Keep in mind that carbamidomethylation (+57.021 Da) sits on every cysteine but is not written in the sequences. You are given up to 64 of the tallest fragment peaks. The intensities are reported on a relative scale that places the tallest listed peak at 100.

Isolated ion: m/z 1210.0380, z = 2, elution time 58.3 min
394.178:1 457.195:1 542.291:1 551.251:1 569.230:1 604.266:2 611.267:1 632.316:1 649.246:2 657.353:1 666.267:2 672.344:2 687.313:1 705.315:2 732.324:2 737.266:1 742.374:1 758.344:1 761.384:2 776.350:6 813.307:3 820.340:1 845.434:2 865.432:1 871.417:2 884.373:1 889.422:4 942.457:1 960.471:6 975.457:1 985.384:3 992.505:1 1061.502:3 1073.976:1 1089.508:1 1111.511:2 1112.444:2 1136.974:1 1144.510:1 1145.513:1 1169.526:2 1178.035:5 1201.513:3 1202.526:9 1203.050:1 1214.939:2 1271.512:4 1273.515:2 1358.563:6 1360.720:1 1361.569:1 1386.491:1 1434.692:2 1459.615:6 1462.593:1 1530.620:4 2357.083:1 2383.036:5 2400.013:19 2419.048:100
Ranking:
1) AQGEAFTALATSASQTAM(ox)DEM(ox)QK (99%)
Modifications: oxidation on M18 and oxidation on M21
Elemental formula: C98H159N27O40S2
Mass error: -2.7 ppm
Explained intensity: 69%
Order not fixed by the main ion series: A1-A5, A13-Q15, T16-A17, E20-K23
Annotation:
394.178 1 n/a
457.195 1 b(5)
542.291 1 n/a
551.251 1 y(4)
569.230 1 n/a
604.266 2 b(6)
611.267 1 n/a
632.316 1 n/a
649.246 2 y(5)-NH3
657.353 1 n/a
666.267 2 y(5)
672.344 2 n/a
687.313 1 b(7)-H2O
705.315 2 b(7)
732.324 2 n/a
737.266 1 n/a
742.374 1 n/a
758.344 1 b(8)-H2O
761.384 2 n/a
776.350 6 b(8)
813.307 3 y(6)
820.340 1 y(7)-CH4SO
845.434 2 n/a
865.432 1 n/a
871.417 2 b(9)-H2O
884.373 1 n/a
889.422 4 b(9)
942.457 1 b(10)-H2O
960.471 6 b(10)
975.457 1 n/a
985.384 3 y(8)
992.505 1 n/a
1061.502 3 b(11)
1073.976 1 n/a
1089.508 1 n/a
1111.511 2 n/a
1112.444 2 n/a
1136.974 1 n/a
1144.510 1 n/a
1145.513 1 n/a
1169.526 2 n/a
1178.035 5 prec-CH4SO++
1201.513 3 prec-NH3++
1202.526 9 n/a
1203.050 1 n/a
1214.939 2 n/a
1271.512 4 y(11)
1273.515 2 n/a
1358.563 6 y(12)
1360.720 1 n/a
1361.569 1 n/a
1386.491 1 n/a
1434.692 2 b(15)
1459.615 6 y(13)
1462.593 1 n/a
1530.620 4 y(14)
2357.083 1 n/a
2383.036 5 n/a
2400.013 19 n/a
2419.048 100 prec

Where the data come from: Peptides were generated by digestion with trypsin. Measurements were performed with timsTOF Pro as the instrument.